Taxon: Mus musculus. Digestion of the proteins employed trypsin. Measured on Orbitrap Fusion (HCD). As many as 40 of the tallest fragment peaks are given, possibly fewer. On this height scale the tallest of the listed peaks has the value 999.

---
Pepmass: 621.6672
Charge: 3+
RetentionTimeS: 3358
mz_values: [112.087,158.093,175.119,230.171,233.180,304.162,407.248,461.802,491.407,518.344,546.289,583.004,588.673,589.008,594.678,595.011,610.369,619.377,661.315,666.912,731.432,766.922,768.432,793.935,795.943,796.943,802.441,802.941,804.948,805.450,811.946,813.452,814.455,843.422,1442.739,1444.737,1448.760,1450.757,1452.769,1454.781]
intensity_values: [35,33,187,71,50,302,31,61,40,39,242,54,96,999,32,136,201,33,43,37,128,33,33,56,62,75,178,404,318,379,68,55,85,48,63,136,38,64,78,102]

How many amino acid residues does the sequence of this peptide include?
Number of residues: 10.

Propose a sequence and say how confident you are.
(tmtpro)-GQK(tmtpro)LS(ph)DLEER
Confidence: high

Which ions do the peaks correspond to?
{"imm(R-17)": 112.087, "y1-17": 158.093, "y1": 175.119, "y2": 304.162, "b3(2+)": 461.802, "b4(2+)": 518.344, "y4": 546.289, "p-98(3+)": 589.008, "b6-98(2+)": 610.369, "y5": 661.315, "b7-98(2+)": 666.912, "b8-98(2+)": 731.432, "y7-98": 843.422}

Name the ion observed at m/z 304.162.
Peak at m/z 304.162, assigned y2: the last 2 residues (ER), charge 1+.

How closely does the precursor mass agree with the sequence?
The calculated m/z is 621.6671, so the error is +0.1 ppm.